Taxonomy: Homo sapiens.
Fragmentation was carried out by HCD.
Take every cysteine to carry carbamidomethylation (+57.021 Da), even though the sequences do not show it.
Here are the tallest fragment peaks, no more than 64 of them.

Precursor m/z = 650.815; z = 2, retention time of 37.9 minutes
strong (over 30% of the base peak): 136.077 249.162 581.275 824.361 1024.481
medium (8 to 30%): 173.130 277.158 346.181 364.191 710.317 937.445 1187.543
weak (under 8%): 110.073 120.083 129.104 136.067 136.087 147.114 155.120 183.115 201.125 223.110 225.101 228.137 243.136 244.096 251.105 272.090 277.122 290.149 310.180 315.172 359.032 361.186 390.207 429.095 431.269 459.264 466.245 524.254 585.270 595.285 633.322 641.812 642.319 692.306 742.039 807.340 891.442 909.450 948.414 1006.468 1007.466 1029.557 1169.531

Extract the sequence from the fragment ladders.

Precursor m/z 650.815, charge 2+, neutral mass 1299.615 Da.

y ions: C-terminus first, starting mass water plus a proton (19.018):
y2 290.149: +271.131 = a gap, perhaps D + R
y3 361.186: +71.037 = A
y4 524.254: +163.068 = Y
y5 581.275: +57.021 = G
y6 710.317: +129.042 = E
y7 824.361: +114.044 = N
y8 937.445: +113.084 = L/I
y9 1024.481: +87.036 = S
y10 1187.543: +163.062 = Y
Beyond the last y ion, up to the whole peptide (MH+): 113.08 = L/I

b ladder as read from the N-terminus, with a proton (1.007) as the base:
b2 277.158: +276.151 = a gap, perhaps L/I + Y
b3 364.191: +87.033 = S

Together the steps give LYSLNEGYA<271.131>, with each open stretch written as its mass. Any L could be I.

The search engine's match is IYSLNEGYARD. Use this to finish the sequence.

- RD: calculated 271.128, observed 271.131
The whole peptide comes to 1299.610 Da, against 1299.615 measured.

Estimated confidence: 0.99
Fragment annotation: y(2) = 290.149 | y(3) = 361.186 | y(4) = 524.254 | y(5) = 581.275 | y(6) = 710.317 | y(7) = 824.361 | y(8) = 937.445 | y(9) = 1024.481 | y(10) = 1187.543 | b(2) = 277.158 | b(3) = 364.191 | y(6)-18 = 692.306 | y(7)-17 = 807.340 | y(9)-18 = 1006.468 | y(10)-18 = 1169.531 | y(10)-18(2+) = 585.270 | b(3)-18 = 346.181 | b(4)-18 = 459.264 | a(2) = 249.162 | p-18(2+) = 641.812 | internal SL-28 = 173.130 | internal SL-18 = 183.115 | internal SL = 201.125 | internal YS-28 = 223.110 | internal LN = 228.137 | internal NE = 244.096 | internal YS = 251.105 | internal SLN = 315.172 | immonium Y = 136.077 | p-18(2+) 13C = 642.319